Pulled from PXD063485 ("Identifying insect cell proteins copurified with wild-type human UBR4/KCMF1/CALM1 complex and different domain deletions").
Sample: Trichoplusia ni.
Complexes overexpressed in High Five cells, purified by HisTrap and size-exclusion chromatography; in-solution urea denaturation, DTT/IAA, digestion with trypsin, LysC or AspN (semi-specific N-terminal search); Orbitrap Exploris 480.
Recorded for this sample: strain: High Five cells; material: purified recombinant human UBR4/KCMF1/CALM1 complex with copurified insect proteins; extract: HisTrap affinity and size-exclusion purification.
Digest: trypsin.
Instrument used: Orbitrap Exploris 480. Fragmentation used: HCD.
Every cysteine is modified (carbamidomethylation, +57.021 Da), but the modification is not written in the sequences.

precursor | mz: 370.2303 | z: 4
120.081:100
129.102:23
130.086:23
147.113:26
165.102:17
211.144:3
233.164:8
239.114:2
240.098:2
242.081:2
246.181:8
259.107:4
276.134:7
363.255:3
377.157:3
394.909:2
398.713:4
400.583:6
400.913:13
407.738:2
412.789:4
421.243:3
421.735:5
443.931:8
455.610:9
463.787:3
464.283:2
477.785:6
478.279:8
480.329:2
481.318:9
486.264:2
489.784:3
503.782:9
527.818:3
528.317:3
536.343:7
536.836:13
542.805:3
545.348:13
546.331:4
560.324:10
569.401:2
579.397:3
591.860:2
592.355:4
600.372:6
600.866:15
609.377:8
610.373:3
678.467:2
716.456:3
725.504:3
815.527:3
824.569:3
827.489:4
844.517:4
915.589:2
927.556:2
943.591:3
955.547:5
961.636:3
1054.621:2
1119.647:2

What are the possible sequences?
LFQQHVRPLLVK (confident)

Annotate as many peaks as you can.
147.113: y_1+
246.181: y_2+
569.401: y_5+
725.504: y_6+
363.255: y_6++
824.569: y_7+
412.789: y_7++
961.636: y_8+
481.318: y_8++
545.348: y_9++
609.377: y_10++
455.610: y_11+++
503.782: b_8++
1119.647: b_9+
560.324: b_9++
129.102: y_1-H2O+
130.086: y_1-NH3+
536.836: y_9-NH3++
600.866: y_10-NH3++
233.164: a_2+
211.144: int(PL)
276.134: int(FQ)
480.329: int(RPLL)
120.081: imm. F

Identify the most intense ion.
m/z 120.081 is imm. F: the immonium ion of phenylalanine.